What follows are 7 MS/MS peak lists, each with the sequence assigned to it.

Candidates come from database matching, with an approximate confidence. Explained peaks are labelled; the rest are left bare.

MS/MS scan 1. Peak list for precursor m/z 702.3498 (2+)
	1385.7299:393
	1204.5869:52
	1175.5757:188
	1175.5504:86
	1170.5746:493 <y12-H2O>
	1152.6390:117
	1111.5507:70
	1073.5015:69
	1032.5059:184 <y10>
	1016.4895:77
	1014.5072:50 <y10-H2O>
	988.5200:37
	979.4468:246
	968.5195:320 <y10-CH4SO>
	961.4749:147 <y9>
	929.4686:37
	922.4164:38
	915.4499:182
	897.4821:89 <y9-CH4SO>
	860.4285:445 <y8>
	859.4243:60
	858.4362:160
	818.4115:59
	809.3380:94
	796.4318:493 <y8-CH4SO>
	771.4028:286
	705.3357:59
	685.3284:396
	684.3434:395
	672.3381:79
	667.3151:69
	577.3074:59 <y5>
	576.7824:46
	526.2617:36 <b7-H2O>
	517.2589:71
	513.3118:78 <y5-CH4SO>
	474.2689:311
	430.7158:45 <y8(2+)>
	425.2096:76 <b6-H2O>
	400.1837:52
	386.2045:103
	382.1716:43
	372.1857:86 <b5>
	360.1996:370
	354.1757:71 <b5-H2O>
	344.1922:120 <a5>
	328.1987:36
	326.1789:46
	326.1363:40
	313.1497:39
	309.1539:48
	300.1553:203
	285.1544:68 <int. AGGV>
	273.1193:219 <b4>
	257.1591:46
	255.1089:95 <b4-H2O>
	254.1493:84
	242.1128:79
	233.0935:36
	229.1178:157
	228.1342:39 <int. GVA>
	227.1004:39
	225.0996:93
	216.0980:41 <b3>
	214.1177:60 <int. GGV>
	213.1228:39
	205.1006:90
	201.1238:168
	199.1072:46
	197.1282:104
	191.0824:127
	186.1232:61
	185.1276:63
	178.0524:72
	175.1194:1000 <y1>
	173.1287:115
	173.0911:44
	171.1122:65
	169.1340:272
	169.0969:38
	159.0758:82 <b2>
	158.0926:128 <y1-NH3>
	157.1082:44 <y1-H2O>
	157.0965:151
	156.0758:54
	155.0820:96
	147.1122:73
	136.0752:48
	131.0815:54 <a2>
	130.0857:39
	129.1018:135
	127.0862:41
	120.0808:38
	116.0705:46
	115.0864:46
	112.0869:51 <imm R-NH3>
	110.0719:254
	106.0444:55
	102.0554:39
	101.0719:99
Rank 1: SAGGVATPADAALM(+15.99)R - near certain
PTMs: oxidation on M14 | Mass error: -1.7 ppm | Cleavages seen: 8 of 14 | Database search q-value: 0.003 | Neutral mass: 1402.685 Da | Cleavage: one end was not made by the enzyme

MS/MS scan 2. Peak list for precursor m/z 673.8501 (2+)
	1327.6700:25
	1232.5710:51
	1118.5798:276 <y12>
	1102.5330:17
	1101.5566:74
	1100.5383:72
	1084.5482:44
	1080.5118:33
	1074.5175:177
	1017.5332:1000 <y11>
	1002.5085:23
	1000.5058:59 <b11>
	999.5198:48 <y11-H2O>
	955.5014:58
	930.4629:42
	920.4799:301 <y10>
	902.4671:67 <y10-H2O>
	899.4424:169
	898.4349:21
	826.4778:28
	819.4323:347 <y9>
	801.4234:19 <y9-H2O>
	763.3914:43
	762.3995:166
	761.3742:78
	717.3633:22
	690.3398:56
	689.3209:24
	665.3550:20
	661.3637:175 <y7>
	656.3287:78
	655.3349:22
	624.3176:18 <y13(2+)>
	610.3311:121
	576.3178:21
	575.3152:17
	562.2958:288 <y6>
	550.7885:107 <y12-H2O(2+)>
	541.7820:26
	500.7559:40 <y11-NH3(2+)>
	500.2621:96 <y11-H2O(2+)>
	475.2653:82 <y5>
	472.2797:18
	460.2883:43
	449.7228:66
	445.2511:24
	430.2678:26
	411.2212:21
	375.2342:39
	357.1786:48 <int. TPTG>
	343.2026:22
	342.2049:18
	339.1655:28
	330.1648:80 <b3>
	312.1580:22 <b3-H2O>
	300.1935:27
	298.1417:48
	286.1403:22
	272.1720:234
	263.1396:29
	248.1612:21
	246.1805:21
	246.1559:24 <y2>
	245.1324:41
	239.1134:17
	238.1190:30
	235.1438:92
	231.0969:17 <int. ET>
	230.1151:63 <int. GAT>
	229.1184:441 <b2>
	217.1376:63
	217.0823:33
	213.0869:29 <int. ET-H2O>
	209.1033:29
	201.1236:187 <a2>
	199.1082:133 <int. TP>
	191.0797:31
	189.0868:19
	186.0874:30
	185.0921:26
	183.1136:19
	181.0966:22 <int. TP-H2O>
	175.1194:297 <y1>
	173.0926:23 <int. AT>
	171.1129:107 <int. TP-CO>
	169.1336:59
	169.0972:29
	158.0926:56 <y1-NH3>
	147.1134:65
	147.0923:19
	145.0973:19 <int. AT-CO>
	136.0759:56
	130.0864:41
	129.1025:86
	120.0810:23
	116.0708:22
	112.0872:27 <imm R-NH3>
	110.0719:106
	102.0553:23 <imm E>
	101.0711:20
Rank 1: VETPTGTVSGATAR - near certain
PTMs: none | Mass error: +1.4 ppm | Cleavages seen: 11 of 13 | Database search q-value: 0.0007 | Neutral mass: 1345.686 Da

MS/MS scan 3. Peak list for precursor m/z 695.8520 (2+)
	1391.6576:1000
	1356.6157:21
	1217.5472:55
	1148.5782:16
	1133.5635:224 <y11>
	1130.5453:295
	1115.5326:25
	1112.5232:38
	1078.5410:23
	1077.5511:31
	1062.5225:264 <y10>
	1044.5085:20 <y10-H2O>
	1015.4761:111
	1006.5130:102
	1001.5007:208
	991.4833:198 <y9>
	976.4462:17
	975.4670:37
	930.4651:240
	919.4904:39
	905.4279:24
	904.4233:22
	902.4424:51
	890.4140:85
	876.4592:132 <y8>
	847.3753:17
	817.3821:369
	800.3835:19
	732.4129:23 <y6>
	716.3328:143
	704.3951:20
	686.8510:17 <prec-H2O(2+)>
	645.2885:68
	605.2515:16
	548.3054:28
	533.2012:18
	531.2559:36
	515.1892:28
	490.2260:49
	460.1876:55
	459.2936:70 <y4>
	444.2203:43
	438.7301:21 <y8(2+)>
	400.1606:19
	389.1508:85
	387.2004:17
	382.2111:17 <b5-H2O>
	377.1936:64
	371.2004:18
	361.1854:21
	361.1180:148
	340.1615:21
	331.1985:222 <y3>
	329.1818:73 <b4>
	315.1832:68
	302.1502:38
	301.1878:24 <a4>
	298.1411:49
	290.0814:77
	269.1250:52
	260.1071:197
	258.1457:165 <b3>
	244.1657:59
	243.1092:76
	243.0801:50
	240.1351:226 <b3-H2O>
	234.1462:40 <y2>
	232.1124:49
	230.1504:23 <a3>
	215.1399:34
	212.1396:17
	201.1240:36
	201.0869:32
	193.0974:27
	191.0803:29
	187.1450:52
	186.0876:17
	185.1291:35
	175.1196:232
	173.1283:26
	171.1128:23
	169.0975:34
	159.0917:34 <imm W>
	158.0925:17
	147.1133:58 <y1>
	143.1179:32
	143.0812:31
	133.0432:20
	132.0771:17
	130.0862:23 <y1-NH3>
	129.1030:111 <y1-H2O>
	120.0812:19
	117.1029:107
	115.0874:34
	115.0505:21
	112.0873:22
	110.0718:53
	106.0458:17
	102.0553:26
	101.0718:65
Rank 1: GSIAADGSSWKPSK - very likely
PTMs: none | Mass error: +0.4 ppm | Cleavages seen: 9 of 13 | Neutral mass: 1389.689 Da

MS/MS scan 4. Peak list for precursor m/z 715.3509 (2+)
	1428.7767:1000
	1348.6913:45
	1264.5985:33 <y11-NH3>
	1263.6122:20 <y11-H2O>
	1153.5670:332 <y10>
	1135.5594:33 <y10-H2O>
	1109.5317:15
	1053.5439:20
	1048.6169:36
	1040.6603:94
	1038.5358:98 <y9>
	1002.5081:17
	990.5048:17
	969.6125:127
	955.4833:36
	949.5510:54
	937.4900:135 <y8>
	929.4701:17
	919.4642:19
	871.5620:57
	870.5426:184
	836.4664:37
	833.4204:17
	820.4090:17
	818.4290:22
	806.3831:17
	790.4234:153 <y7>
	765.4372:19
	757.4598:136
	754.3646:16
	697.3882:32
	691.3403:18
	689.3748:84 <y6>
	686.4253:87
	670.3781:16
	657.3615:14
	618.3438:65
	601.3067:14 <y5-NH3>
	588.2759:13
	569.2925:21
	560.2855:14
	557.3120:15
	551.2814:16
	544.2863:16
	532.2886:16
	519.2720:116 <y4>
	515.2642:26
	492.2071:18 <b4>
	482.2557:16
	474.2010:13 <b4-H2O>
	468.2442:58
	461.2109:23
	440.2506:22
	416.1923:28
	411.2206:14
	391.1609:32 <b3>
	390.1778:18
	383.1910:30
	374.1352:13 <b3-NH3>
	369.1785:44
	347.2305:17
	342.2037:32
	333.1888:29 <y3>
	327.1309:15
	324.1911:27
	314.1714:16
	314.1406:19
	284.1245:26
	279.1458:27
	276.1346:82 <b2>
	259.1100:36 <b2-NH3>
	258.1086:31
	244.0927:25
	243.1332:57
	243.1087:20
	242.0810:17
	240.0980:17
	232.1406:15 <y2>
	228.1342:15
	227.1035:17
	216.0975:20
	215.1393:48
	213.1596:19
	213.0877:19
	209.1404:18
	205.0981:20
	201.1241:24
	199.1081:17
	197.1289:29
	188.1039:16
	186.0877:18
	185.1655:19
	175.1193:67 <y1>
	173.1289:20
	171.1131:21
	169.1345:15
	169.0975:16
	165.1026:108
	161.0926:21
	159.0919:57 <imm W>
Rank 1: FQDTFTAVWTGR via the M+1 peak - near certain
PTMs: none | Cleavages seen: 9 of 11 | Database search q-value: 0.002 | Neutral mass: 1428.687 Da (M+1 peak)

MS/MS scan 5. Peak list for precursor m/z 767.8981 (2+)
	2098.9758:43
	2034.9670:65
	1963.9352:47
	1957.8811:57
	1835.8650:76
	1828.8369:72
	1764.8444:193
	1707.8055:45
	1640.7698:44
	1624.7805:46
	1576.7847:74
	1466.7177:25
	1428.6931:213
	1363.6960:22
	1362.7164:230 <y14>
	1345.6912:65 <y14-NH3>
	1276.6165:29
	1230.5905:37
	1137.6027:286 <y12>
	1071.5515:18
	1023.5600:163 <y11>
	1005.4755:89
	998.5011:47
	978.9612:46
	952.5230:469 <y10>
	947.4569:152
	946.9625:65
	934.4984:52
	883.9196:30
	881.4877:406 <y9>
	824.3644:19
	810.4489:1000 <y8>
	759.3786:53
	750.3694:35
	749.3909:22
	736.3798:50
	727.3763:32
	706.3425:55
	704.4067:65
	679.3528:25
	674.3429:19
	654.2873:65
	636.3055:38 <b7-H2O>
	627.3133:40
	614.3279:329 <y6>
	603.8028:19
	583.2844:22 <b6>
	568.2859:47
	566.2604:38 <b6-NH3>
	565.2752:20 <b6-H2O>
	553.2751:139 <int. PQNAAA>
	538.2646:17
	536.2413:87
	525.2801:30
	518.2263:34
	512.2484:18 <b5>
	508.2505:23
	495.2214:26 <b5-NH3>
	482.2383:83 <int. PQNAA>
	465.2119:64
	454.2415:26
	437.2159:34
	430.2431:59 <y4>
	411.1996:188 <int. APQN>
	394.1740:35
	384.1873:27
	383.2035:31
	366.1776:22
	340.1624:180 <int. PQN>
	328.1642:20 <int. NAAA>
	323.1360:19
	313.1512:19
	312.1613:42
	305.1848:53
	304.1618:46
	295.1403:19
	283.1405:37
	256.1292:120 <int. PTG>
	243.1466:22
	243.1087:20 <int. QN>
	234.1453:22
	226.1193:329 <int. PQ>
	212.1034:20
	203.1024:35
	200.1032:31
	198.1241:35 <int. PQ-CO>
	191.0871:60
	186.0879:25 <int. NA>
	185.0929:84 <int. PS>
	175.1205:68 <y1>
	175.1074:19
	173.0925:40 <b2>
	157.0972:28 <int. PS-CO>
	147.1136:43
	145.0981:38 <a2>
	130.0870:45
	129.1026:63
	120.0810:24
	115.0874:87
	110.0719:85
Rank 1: TAPQNAAAPVPSPTGR - very likely
PTMs: none | Mass error: -5.4 ppm | Cleavages seen: 9 of 15 | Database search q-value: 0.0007 | Neutral mass: 1533.782 Da

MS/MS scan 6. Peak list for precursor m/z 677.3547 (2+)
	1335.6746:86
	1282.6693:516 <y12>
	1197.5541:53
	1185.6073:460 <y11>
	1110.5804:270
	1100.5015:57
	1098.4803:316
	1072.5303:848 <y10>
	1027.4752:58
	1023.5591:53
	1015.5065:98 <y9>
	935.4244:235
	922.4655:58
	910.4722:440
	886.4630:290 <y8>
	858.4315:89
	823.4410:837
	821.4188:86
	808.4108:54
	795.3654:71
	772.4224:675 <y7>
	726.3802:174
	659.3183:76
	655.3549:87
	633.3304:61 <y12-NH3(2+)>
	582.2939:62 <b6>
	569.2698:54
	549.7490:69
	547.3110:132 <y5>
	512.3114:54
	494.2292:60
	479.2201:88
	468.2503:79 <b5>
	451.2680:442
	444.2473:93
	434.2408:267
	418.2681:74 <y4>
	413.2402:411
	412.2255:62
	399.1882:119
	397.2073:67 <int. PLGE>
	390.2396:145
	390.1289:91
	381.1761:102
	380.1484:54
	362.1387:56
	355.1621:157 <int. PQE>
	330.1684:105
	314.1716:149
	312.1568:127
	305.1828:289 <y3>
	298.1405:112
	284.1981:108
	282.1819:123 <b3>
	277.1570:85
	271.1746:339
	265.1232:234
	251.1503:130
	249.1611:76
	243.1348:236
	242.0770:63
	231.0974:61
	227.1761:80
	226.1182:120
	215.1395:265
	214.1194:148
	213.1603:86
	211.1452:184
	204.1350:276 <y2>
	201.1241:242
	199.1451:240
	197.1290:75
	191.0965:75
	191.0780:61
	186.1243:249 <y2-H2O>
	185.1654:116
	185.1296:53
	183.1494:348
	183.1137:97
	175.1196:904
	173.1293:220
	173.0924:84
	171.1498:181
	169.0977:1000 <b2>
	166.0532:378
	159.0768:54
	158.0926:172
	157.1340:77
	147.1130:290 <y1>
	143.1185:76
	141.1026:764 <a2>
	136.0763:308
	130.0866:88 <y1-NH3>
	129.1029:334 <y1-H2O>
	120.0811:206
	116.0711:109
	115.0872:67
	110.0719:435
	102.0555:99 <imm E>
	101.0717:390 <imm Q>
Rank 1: APLGENPQELTGK - near certain
PTMs: none | Mass error: +0.9 ppm | Cleavages seen: 11 of 12 | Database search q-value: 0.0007 | Neutral mass: 1352.695 Da | Cleavage: one end was not made by the enzyme

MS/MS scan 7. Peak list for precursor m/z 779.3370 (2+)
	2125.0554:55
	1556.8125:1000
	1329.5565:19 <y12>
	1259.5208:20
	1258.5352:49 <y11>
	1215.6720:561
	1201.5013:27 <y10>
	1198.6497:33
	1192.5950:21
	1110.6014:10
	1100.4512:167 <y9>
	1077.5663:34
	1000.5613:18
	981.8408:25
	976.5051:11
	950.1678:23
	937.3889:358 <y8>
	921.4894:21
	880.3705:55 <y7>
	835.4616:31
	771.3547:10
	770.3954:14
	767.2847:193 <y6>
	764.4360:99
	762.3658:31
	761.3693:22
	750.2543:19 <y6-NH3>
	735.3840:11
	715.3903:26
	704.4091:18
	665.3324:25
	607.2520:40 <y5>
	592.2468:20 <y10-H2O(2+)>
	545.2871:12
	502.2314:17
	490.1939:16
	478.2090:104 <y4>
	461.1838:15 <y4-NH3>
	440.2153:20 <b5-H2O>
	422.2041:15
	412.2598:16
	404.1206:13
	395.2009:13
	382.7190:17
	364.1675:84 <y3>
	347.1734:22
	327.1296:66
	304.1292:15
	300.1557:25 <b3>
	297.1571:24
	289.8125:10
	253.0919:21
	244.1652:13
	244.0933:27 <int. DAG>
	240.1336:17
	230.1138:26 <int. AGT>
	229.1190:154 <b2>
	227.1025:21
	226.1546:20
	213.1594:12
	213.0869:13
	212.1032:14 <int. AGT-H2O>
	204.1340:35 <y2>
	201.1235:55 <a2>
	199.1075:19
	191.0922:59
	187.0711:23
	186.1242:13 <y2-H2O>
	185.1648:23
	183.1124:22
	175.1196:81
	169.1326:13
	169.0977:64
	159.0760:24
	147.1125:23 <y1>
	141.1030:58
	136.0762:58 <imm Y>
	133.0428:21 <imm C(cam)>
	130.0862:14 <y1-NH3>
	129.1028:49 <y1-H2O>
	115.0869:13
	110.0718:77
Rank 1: LDAGTYGLC(+57.02)ENC(+57.02)GK - near certain
PTMs: carbamidomethylation on C9 and carbamidomethylation on C12 | Mass error: -0.3 ppm | Cleavages seen: 12 of 13 | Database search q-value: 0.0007 | Neutral mass: 1556.659 Da

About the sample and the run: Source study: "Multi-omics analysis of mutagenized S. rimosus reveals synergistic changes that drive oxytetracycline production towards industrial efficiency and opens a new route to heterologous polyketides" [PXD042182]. Sample from Streptomyces rimosus subsp. rimosus. Enzyme: trypsin. Note that the instrument was Q Exactive HF. Peaks come from MaxQuant's processed lists, in which most multiply charged fragments are given as 1+.